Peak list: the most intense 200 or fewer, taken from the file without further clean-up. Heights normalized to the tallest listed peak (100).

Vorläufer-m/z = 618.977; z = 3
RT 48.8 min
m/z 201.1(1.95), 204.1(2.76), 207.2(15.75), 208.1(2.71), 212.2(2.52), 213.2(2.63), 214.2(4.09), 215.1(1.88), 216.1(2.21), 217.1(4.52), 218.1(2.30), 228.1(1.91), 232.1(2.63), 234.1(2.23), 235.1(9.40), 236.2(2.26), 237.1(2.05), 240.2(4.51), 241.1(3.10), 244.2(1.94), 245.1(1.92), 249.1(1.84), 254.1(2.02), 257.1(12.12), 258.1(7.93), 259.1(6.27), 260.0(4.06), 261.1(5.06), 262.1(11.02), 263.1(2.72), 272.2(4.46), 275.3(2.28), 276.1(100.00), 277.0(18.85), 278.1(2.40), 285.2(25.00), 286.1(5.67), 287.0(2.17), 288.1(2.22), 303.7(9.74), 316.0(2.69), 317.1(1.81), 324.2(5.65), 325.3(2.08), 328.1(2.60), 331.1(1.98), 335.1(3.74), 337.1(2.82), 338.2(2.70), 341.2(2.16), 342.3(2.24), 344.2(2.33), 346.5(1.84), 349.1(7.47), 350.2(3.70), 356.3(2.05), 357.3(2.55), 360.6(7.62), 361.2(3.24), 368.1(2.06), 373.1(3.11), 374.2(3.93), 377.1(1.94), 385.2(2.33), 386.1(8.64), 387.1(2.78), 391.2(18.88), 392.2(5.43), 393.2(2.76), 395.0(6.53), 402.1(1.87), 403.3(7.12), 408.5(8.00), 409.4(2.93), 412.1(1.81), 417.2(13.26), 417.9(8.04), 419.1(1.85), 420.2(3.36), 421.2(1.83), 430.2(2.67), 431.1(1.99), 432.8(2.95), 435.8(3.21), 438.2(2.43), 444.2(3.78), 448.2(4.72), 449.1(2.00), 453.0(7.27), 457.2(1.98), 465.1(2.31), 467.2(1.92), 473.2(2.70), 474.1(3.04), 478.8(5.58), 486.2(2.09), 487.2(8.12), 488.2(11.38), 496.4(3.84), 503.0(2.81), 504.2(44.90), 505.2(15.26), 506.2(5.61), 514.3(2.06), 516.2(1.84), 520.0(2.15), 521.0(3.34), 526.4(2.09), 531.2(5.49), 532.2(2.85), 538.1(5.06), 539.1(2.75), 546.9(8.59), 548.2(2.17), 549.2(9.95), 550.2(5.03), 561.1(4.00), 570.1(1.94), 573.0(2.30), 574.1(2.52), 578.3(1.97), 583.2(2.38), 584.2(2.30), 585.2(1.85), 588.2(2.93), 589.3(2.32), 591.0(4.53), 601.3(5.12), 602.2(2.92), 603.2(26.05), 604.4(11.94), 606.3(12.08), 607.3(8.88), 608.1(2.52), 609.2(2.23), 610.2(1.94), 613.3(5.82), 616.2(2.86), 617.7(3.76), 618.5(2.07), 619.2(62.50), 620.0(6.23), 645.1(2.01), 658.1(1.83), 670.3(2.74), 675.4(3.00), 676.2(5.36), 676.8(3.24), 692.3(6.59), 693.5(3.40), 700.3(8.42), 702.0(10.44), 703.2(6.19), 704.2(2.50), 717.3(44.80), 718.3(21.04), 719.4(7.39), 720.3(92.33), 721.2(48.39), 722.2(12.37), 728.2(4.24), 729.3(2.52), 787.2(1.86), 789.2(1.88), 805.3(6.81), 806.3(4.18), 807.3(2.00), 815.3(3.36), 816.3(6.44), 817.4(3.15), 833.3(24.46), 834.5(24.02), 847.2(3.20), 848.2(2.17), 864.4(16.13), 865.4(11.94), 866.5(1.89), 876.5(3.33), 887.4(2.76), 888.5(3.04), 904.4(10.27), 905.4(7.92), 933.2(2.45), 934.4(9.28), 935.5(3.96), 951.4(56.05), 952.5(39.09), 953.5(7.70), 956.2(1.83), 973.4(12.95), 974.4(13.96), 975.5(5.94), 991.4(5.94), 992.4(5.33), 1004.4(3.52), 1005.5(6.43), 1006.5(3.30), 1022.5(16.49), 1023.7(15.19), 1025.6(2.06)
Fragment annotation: y2 = 276.1 | y3 = 391.2 | y4 = 504.2 | y5 = 603.2 | y6 = 717.3 | y7 = 864.4 | y8 = 951.4 | y9 = 1022.5 | b2 = 285.2 | b3 = 386.1 | b4 = 549.2 | b5 = 606.3 | b5++ = 303.7 | b6 = 720.3 | b7 = 833.3 | b7++ = 417.2 | b8 = 904.4 | b9 = 991.4 | y6-NH3 = 700.3 | y8-NH3 = 934.4 | b9-H2O = 973.4 | b9-NH3 = 974.4 | a2 = 257.1 | y4-NH3 or b9-H2O++ = 487.2 | b3 iso1 = 387.1 | y3 iso1 = 392.2 | y4 iso1 = 505.2 | y6 iso1 = 718.3 | b6 iso1 = 721.2 | y8-NH3 iso1 = 935.5 | y8 iso1 = 952.5 | b9-NH3 iso1 = 975.5
Proposed peptide: HFTYGNLASFNVLDTR (very strong)
Modified residues: none | Elemental formula: C84H123N23O25 | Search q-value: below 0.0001 | From protein: Alkaline phosphatase D (phoD, P42251) | Residues: 320-335 | Protein's organism: Bacillus subtilis | Measured neutral mass: 1853.909 Da | Residues whose order the peaks leave open: H1-F2, T15-R16

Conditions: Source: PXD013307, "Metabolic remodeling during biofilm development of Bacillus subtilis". The origin of the sample is Bacillus subtilis subsp. subtilis NCIB 3610 = ATCC 6051 = DSM 10. The sample was digested using trypsin. Peptides were fragmented with HCD. The fragment scans are low resolution (about ±0.5 m/z).